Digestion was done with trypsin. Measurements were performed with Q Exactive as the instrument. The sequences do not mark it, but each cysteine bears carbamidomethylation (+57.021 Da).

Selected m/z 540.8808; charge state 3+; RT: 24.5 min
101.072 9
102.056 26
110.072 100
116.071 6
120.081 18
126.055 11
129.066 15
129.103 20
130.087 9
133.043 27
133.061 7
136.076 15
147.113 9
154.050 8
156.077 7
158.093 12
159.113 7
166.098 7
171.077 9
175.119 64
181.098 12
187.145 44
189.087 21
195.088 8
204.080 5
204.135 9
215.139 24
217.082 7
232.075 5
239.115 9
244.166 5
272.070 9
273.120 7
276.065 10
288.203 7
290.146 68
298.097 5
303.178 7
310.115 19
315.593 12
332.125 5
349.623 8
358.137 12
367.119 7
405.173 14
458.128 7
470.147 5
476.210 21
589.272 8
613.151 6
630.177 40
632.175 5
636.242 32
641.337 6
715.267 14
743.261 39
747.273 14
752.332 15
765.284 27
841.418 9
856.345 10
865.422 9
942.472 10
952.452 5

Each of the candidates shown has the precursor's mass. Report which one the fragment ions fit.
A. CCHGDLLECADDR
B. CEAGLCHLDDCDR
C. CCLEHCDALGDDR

The answer is CCHGDLLECADDR, option A.

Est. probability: 0.99
Matched peaks: y1 at 175.12; y2 at 290.15; y3 at 405.17; y4 at 476.21; y5 at 636.24; y6 at 765.28; b3 at 458.13; b5 at 630.18; b5^2+ at 315.59; b6 at 743.26; b7 at 856.35; y1-NH3 at 158.09; y2-NH3 at 273.12; y5-NH3^2+ at 310.12; y6-H2O at 747.27; a1 at 133.04; a6 at 715.27; HG internal at 195.09; CA-CO internal at 204.08; CA internal at 232.08; CH internal at 298.10; CHGD internal at 470.15; E immonium at 102.06; H immonium at 110.07